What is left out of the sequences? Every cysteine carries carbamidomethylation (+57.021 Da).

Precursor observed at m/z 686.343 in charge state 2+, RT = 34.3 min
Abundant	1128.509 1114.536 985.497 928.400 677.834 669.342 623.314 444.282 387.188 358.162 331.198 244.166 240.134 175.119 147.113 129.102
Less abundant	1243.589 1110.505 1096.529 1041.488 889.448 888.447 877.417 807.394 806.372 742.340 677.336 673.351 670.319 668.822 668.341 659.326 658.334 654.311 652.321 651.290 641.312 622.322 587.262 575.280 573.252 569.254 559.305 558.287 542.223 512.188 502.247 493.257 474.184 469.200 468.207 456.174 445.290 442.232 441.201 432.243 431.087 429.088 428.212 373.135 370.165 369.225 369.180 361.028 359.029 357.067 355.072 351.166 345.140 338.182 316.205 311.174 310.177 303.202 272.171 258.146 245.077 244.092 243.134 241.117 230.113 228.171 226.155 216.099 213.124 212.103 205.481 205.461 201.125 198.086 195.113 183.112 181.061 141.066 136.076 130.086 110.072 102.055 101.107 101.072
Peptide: KEEPSQNDISPK (99%)
Mods: none; Elemental formula: C57H94N16O23; Monoisotopic mass: 1370.6678 Da; Intensity explained: 52%; Bond coverage: 10 of 11; Source protein: Nucleolar RNA helicase 2 (DDX21, Q9NR30); Species: Homo sapiens; Measured neutral mass: 1370.671 Da; Order not shown by the fragments: S5-Q6
Annotated peaks: 147.113: y1, 244.166: y2, 331.198: y3, 444.282: y4, 559.305: y5, 673.351: y6, 888.447: y8, 985.497: y9, 493.257: y9++, 1114.536: y10, 1243.589: y11, 258.146: b2, 387.188: b3, 928.400: b8, 1041.488: b9, 1128.509: b10, 129.102: y1-H2O, 130.086: y1-NH3, 226.155: y2-H2O, 1096.529: y10-H2O, 240.134: b2-H2O, 241.117: b2-NH3, 369.180: b3-H2O, 370.165: b3-NH3, 1110.505: b10-H2O, 101.107: a1, 677.336: parent-H2O++, 677.834: parent-NH3++, 183.112: int(IS-H2O), 198.086: int(SQ-H2O), 201.125: int(IS), 216.099: int(SQ), 542.223: int(PSQND), 101.072: imm Q, 102.055: imm E

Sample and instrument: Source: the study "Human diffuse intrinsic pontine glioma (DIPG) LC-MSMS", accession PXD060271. The sample is from Homo sapiens. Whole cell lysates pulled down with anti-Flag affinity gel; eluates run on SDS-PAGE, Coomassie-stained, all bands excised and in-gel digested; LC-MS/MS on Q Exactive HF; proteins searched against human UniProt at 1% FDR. The protein sample was treated with trypsin for digestion. The peptide ions were fragmented by HCD; the mass spectrometer was Q Exactive HF.